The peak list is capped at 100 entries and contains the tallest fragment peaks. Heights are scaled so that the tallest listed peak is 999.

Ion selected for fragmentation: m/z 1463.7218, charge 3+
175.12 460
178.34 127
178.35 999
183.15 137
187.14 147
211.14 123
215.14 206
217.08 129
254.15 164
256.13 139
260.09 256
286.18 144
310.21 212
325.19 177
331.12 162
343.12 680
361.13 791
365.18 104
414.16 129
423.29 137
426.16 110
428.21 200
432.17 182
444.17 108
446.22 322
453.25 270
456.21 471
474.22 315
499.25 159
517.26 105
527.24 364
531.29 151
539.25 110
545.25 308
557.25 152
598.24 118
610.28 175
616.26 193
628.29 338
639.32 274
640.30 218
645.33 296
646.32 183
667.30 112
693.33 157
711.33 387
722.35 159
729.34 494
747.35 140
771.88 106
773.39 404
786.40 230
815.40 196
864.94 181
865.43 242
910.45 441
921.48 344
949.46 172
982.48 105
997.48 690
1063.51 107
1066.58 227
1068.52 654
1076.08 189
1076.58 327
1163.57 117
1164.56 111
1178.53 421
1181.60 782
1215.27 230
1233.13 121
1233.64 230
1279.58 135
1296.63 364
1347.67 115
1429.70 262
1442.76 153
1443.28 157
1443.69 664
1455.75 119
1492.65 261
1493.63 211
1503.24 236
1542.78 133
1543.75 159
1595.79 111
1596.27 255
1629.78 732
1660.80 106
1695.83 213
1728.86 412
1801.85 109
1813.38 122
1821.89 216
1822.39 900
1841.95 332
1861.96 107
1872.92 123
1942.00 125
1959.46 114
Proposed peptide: SGDTIATTPGVAQWFYNDGQEPLVIVSVFDLASHQNQLDR - 0.99
Mods: none; Formula: C195H294N52O64; Theoretical neutral mass: 4388.1349 Da; Mass error: +2.0 ppm; Intensity explained: 69%; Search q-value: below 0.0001; Residues the ladder does not order: S1-D3, P9-Q13, W14-Y16, N17-D18, G19-E21, P22-V24, Q37-D39
Fragment assignments: 175.12 (y1), 183.15 (PL-CO internal), 187.14 (TI-CO internal), 211.14 (PL internal), 215.14 (TI internal), 217.08 (DT internal), 254.15 (PGV internal), 256.13 (TPG internal), 260.09 (b3), 286.18 (TIA internal), 310.21 (PLV internal), 325.19 (PGVA internal), 343.12 (b4-H2O), 361.13 (b4), 423.29 (PLVI internal), 446.22 (a5), 453.25 (PGVAQ internal), 456.21 (b5-H2O), 474.22 (b5), 499.25 (y8^2), 517.26 (a6), 527.24 (b6-H2O), 531.29 (y4), 545.25 (b6), 628.29 (b7-H2O), 639.32 (PGVAQW internal), 640.30 (y11-NH3^2), 645.33 (y5), 722.35 (y12^2), 729.34 (b8-H2O), 747.35 (b8), 771.88 (y13^2), 773.39 (y6), 815.40 (y14^2), 864.94 (y15^2), 865.43 (y15^2 iso1), 910.45 (y7), 921.48 (y16^2), 982.48 (b11-H2O), 997.48 (y8), 1068.52 (y9), 1076.08 (y19^2), 1076.58 (y19^2 iso1), 1164.56 (y10-NH3), 1181.60 (y10), 1233.13 (y22^2), 1233.64 (y22^2 iso1), 1279.58 (y11-NH3), 1296.63 (y11), 1347.67 (y24^2), 1443.69 (y12), 1542.78 (y13), 1595.79 (y27^2), 1629.78 (y14), 1728.86 (y15), 1813.38 (y32-NH3^2), 1821.89 (y32^2), 1822.39 (y32^2 iso1), 1841.95 (y16), 1872.92 (b35^2)

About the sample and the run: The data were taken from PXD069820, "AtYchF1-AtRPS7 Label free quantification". The sample material stems from Arabidopsis thaliana. Sample details: material: whole seedlings; time: 11 days old. Digestion protease: trypsin. Instrument = Orbitrap Fusion Lumos; fragmentation = HCD.